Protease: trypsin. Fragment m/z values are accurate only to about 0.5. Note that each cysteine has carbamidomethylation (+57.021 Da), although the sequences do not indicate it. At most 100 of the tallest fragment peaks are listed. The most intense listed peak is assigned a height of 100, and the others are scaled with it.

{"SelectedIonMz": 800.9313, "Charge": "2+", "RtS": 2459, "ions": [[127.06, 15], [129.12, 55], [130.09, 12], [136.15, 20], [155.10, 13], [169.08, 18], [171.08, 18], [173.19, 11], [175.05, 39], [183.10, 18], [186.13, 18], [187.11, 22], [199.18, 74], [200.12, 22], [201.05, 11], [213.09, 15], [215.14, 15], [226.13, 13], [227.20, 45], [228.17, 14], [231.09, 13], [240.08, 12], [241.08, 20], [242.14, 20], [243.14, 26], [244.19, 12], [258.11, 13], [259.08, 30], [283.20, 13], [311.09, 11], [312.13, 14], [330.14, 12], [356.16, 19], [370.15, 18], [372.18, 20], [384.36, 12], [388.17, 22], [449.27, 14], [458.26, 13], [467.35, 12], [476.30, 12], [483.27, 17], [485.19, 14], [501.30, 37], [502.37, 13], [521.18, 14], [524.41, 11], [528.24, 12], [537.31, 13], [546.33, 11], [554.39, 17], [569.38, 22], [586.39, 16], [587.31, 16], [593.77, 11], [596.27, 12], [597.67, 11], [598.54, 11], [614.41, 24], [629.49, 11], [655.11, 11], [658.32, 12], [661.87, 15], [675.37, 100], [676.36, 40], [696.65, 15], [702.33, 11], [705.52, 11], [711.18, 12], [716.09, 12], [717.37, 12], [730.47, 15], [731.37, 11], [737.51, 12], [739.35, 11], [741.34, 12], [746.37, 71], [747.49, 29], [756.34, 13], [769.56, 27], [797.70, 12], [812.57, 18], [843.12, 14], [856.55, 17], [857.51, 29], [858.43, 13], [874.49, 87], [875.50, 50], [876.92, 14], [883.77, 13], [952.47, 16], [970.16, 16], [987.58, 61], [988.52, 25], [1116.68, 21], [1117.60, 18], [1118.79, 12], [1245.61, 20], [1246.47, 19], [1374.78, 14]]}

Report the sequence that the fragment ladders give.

The neutral mass is 1599.848 Da for the 2+ precursor at m/z 800.9313.

In the y series, reading runs from the C-terminus and begins at water plus a proton (19.018):
y1 175.05: +156.03 = R
y(n) 675.37: +500.32 = a gap of unknown composition
y(n) 746.37: +71.00 = A
y(n) 874.49: +128.12 = K/Q
y(n) 987.58: +113.09 = L/I
y(n) 1116.68: +129.10 = E
y(n) 1245.61: +128.93 = E
y(n) 1374.78: +129.17 = E
MH+ minus the last y ion: 226.08 = maybe E + P, or L/I + L/I; order not shown

b series | from N-terminus | start H+ (1.007):
b2 227.20: +226.19 = maybe E + P, or L/I + L/I; order not shown
b3 356.16: +128.96 = E
b4 485.19: +129.03 = E
b5 614.41: +129.22 = E

Partial sequence: [gap 226.19]EEEL(K/Q)A[gap 500.32]R. I and L are not distinguished.

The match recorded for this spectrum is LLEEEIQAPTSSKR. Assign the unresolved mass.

Gap 226.19 -> LL (226.168)
Gap 500.32 -> PTSSK (500.259)
Its calculated mass is 1599.847 Da, and the precursor gives 1599.848.

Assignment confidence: 0.99
Fragment ions: 675.37 -> y6+; 874.49 -> y8+; 199.18 -> a2+; 746.37 -> y7+; 987.58 -> y9+; 875.50 -> y8+ isotope; 227.20 -> b2+; 676.36 -> y6+ isotope; 175.05 -> y1+; 857.51 -> y8-NH3+; 747.49 -> y7+ isotope; 988.52 -> y9+ isotope; 614.41 -> b5+; 1116.68 -> y10+; 1245.61 -> y11+; 356.16 -> b3+; 1246.47 -> y11+ isotope; 1117.60 -> y10+ isotope; 586.39 -> a5+; 1374.78 -> y12+; 485.19 -> b4+; 858.43 -> y8-NH3+ isotope; 596.27 -> b5-H2O+; 467.35 -> b4-H2O+; 658.32 -> y6-NH3+